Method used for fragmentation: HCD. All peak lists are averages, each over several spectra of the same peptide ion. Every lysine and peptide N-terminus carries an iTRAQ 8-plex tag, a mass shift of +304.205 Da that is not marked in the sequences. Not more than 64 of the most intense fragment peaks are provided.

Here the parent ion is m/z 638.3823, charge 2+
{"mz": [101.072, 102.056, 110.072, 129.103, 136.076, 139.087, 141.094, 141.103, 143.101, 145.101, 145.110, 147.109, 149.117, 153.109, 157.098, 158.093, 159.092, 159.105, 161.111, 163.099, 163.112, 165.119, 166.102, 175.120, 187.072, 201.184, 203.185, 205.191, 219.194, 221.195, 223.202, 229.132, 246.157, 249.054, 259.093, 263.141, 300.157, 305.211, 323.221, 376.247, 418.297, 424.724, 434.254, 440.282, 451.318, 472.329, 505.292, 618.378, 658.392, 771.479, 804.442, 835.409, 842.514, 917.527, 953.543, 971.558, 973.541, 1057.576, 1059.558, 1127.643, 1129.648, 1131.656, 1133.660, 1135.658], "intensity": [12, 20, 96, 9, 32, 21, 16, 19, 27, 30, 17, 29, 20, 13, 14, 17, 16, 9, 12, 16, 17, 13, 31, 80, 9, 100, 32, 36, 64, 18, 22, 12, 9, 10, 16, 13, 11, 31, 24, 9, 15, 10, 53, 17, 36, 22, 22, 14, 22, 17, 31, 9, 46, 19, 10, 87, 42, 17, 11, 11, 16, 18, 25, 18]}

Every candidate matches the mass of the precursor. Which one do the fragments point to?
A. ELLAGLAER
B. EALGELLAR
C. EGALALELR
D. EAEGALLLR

B: EALGELLAR.

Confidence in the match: 0.99
Fragment ions: 102.056 [imm. E]; 158.093 [y1-NH3]; 175.120 [y1]; 229.132 [y2-NH3]; 246.157 [y2]; 300.157 [internal LGE]; 305.211 [tag ion]; 434.254 [b1]; 472.329 [y4]; 505.292 [b2]; 618.378 [b3]; 658.392 [y6]; 771.479 [y7]; 804.442 [b5]; 842.514 [y8]; 917.527 [b6]